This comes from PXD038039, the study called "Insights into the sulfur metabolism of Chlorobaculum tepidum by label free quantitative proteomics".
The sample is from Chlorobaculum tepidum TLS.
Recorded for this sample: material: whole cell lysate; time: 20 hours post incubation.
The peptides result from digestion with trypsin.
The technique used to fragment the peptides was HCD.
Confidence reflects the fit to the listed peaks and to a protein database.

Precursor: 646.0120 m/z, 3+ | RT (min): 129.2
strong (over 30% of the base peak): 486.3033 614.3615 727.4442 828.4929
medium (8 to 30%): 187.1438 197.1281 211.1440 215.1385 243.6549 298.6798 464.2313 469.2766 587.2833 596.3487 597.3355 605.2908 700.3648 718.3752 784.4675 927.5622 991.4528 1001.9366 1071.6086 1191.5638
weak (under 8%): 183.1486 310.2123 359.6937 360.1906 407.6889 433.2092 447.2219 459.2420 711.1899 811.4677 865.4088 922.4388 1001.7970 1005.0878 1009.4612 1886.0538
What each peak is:
183.1486 a2
187.1438 internal TL-CO
197.1281 internal PV
211.1440 b2
215.1385 internal TL
243.6549 y4^2
298.6798 y5-H2O^2
310.2123 b3
360.1906 internal PVY
447.2219 internal PVYS
469.2766 y4-NH3
486.3033 y4
596.3487 y5-H2O
597.3355 y5-NH3
605.2908 internal PVYSSA
614.3615 y5
700.3648 b7-H2O
718.3752 b7
727.4442 y6
811.4677 y7-NH3
828.4929 y7
865.4088 b8
922.4388 b9
927.5622 y8
991.4528 b10-H2O
1009.4612 b10
1071.6086 y10
1191.5638 b12-H2O
Shortlist:
1. IPVYSSAM[+15.9949]GSVTLQPTLR	99%
Modified residues: oxidation on M8
Chemical formula: C85H142N22O27S
Mass error: +0.3 ppm
Intensity explained: 86%
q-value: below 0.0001
Protein: Uncharacterized protein (CT1804, Q8KBI3)
Organism: Chlorobaculum tepidum
Observed mass: 1935.014 Da
Residues the ladder does not order: I1-P2, Y4-A7, P15-R18